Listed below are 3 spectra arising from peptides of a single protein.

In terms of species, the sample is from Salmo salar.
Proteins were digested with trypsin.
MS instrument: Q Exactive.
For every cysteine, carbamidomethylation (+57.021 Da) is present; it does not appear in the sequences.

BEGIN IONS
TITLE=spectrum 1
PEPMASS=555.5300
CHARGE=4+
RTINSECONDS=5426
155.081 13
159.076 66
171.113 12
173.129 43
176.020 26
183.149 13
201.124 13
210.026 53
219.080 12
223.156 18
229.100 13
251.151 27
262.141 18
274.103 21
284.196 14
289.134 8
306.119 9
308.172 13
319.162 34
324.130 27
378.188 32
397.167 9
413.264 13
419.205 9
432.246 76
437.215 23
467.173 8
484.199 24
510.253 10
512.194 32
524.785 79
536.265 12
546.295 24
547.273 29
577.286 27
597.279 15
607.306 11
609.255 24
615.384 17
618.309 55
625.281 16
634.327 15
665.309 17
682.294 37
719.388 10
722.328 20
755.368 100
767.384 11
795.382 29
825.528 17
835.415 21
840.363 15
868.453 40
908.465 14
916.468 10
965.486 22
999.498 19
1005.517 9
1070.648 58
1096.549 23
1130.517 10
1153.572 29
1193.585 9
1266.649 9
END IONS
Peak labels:
y2+	262.141
y3+	319.162
y4+	432.246
y5+	547.273
y6+	618.309
y7+	755.368
y7++	378.188
y8+	868.453
y9+	999.498
y10+	1096.549
y11+	1153.572
y11++	577.286
y12+	1266.649
b2+	159.076
b3+	274.103
b8+	840.363
b18+++	634.327
LGI internal	284.196
HLG internal	308.172
HAD internal	324.130
MQH internal	397.167
IHAD internal	437.215
MQHL internal	510.253
DMQH internal	512.194
PMIHAD internal	665.309
Proposed peptide: SADMQHLGILGPMIHADIGDK
How sure: confident
Lower-ranked matches: -

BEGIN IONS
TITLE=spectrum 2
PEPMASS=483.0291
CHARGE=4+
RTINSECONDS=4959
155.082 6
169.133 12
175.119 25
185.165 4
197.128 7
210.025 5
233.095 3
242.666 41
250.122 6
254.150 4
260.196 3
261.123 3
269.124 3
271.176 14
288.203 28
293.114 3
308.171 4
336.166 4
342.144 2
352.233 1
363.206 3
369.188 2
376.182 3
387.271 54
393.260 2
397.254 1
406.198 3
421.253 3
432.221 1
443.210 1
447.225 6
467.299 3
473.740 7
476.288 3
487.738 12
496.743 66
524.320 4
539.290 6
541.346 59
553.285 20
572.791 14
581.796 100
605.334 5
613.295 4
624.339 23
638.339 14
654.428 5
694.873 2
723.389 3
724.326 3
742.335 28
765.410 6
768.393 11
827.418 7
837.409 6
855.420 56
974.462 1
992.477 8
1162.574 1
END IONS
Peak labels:
y1+	175.119
y2+	288.203
y3+	387.271
y4++	242.666
y5+	541.346
y5++	271.176
y6+	654.428
b5+	613.295
b6+	742.335
b7+	855.420
b8+	992.477
b8++	496.743
b9++	553.285
b10+	1162.574
b10++	581.796
b11++	638.339
b12++	694.873
b13++	723.389
y4-NH3+	467.299
y5-NH3+	524.320
b2-NH3+	269.124
b6-H2O+	724.326
b7-H2O+	837.409
b8-H2O+	974.462
b8-H2O++	487.738
b10-H2O++	572.791
GP internal	155.082
PV-CO internal	169.133
PV internal	197.128
GPV internal	254.150
HLG internal	308.171
LHLG internal	421.253
Proposed peptide: ERTPEELHLGILGPVIR
How sure: confident
Lower-ranked matches: -

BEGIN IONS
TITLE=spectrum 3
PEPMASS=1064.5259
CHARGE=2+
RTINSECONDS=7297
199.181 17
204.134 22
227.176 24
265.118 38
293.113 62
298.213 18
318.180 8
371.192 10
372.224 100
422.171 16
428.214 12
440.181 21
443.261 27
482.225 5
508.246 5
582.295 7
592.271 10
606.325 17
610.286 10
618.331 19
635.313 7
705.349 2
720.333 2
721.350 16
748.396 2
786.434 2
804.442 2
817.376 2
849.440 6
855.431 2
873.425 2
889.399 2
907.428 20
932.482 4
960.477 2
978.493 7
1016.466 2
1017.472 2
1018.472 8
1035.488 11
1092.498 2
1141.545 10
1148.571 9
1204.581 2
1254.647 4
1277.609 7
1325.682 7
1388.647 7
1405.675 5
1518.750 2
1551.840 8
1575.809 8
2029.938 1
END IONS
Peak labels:
y2+	204.134
y4+	372.224
y5+	443.261
y6+	606.325
y7+	721.350
y8+	907.428
y9+	1035.488
y10+	1148.571
y11+	1277.609
y12+	1405.675
y13+	1518.750
b2+	293.113
b3+	440.181
b5+	610.286
y9-H2O+	1017.472
y12-NH3+	1388.647
b3-H2O+	422.171
b5-H2O+	592.271
b10-NH3+	1204.581
a2+	265.118
a5+	582.295
FIG internal	318.180
IQE internal	371.192
GIQE internal	428.214
Proposed peptide: EYFIGIQEIQWDYAPAGK
How sure: confident
Lower-ranked matches: -

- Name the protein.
  ferroxidase (cp, A0A1S3KL83).

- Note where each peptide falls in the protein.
  EYFIGIQEIQWDYAPAGK (24-41), ERTPEELHLGILGPVIR (480-496), SADMQHLGILGPMIHADIGDK (853-873).

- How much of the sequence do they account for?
  56 out of 1122 residues (5%).